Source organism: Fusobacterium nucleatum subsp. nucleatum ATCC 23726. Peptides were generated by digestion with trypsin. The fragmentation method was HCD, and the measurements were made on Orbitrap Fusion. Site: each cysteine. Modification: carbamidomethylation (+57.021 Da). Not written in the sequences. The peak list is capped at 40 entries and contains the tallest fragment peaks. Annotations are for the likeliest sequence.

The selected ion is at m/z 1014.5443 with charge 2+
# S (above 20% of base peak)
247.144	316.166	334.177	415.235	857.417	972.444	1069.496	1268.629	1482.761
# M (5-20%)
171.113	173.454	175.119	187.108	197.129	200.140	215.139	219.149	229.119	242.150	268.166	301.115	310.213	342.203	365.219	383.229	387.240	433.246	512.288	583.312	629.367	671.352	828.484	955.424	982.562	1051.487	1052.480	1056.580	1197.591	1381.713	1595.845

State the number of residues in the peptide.
A total of 18 residues.

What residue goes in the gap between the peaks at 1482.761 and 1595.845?
Peak-to-peak difference 113.084; matches leucine or isoleucine (L/I), residue mass 113.084.

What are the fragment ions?
175.119  y1
671.352  y5
857.417  y7
972.444  y8
1069.496  y9
1197.591  y10
1268.629  y11
1381.713  y12
1482.761  y13
1595.845  y14
247.144  b2
334.177  b3
433.246  b4
955.424  y8-17
1051.487  y9-18
1052.480  y9-17
316.166  b3-18
415.235  b4-18
629.367  b6-18
219.149  a2
187.108  internal VS
197.129  internal IT-18
200.140  internal AK
215.139  internal IT
229.119  internal EV

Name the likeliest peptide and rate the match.
FVSVITLAKPN(deam)GEVYSFR
ID confidence: very strong, 99%
Also possible: none close

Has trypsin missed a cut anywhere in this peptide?
Count: 0.

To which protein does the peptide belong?
Multifunctional fusion protein (rph, D5RCS6), residues 357 to 374.

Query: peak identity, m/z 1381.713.
Assignment for m/z 1381.713: y12, i.e. the last 12 residues (LAKPNGEVYSFR), charge 1+.